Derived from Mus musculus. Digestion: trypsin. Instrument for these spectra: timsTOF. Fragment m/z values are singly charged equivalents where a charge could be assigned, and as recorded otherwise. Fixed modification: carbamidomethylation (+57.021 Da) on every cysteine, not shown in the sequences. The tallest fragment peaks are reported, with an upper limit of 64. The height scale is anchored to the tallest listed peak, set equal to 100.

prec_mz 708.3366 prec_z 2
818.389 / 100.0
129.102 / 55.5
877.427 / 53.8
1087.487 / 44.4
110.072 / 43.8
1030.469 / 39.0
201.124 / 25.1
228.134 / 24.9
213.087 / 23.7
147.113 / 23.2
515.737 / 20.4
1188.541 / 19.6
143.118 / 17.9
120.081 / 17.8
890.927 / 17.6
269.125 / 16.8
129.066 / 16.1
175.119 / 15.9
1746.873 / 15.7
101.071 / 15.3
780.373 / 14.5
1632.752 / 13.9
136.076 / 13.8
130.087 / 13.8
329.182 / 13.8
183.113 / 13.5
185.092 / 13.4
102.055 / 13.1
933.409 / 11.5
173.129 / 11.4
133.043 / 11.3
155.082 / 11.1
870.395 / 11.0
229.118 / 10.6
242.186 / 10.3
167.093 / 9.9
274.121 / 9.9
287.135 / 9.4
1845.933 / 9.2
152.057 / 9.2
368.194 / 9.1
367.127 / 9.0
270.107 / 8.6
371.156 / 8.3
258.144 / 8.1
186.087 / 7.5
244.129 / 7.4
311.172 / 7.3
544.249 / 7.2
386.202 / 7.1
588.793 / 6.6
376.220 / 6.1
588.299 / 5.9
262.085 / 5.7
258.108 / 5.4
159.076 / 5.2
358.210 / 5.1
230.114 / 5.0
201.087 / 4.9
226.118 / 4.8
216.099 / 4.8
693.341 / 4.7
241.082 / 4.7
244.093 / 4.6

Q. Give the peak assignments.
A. 101.071 (a_2); 102.055 (immonium E); 129.066 (b_2); 129.102 (y_1-H2O); 130.087 (y_1-NH3); 147.113 (y_1); 228.134 (b_3); 230.114 (int AGT); 258.108 (int EAG); 258.144 (int VTG); 270.107 (int GPD); 311.172 (b_4-H2O); 329.182 (b_4); 358.210 (y_4-H2O); 368.194 (b_5-H2O); 371.156 (int TGPD); 376.220 (y_4); 386.202 (b_5); 515.737 (y_10(2+)); 544.249 (y_11(2+)); 818.389 (y_8); 933.409 (y_9); 1030.469 (y_10); 1087.487 (y_11); 1188.541 (y_12)

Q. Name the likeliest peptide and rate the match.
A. GAVTGPDPSEEAGTK [very strong]

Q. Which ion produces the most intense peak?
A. The ion observed at m/z 818.389 is y_8. It represents the last 8 residues (PSEEAGTK), charge 1+.

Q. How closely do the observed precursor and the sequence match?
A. The mass error is +0.7 ppm, as the calculated m/z is 708.3361.